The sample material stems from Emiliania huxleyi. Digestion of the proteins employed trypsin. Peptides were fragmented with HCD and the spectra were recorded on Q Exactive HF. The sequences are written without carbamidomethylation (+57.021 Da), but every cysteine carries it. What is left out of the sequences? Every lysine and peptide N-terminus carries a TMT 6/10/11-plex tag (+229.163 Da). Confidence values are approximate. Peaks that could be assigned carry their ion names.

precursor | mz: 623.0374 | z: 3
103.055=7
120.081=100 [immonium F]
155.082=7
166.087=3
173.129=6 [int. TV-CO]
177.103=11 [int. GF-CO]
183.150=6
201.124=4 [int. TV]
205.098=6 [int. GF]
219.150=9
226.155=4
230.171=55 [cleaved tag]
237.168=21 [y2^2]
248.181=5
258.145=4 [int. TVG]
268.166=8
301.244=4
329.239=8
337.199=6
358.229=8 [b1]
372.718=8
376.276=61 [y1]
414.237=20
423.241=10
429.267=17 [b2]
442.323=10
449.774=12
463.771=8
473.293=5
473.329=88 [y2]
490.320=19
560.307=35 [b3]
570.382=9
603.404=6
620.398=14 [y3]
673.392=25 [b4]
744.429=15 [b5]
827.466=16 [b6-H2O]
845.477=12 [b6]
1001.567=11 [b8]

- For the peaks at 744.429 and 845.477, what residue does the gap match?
  Observed difference: 101.048. Matching residue: threonine (T). Residue mass: 101.048.

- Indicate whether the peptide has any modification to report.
  No, none to report.

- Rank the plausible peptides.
  QAMLATVGFVFPK [secure]

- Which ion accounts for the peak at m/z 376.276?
  m/z 376.276 is labelled y1, which refers to the last residue (K), charge 1+.